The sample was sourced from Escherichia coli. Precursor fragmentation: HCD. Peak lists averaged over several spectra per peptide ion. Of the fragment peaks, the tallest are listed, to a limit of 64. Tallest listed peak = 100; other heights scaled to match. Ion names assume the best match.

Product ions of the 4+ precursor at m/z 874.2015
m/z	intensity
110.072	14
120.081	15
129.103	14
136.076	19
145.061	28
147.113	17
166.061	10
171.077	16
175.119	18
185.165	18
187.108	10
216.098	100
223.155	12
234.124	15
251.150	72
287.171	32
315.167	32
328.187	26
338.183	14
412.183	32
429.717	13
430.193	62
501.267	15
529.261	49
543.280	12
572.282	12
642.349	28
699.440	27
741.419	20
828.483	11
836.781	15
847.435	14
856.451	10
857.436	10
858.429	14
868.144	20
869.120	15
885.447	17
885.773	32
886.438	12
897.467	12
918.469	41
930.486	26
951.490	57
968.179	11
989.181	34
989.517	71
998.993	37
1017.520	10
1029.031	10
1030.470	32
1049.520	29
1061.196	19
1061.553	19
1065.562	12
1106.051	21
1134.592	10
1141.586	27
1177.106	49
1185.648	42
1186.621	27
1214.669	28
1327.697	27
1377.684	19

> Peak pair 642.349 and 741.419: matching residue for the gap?
Peak-to-peak difference 99.070; matches valine (V), residue mass 99.068.

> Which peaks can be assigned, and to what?
175.119 -> y(1) | 858.429 -> y(8) | 429.717 -> y(8)++ | 1030.470 -> y(10) | 572.282 -> y(11)++ | 998.993 -> y(19)++ | 1049.520 -> y(20)++ | 1106.051 -> y(21)++ | 1177.106 -> y(23)++ | 885.447 -> y(26)+++ | 918.469 -> y(27)+++ | 951.490 -> y(28)+++ | 989.181 -> y(29)+++ | 145.061 -> b(2) | 216.098 -> b(3) | 315.167 -> b(4) | 430.193 -> b(5) | 529.261 -> b(6) | 642.349 -> b(7) | 741.419 -> b(8) | 1017.520 -> y(20)-CH4SO++ | 412.183 -> b(5)-H2O | 287.171 -> a(4) | 501.267 -> a(6) | 187.108 -> internal-SV | 328.187 -> internal-DVI | 110.072 -> H immonium | 885.773 -> y(26)+++ 13C | 989.517 -> y(29)+++ 13C

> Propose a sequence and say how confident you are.
SGAVDVIVVDSVAALTPKAEIEGEIGDSHM[Oxidation]GLAAR
Probability: 99%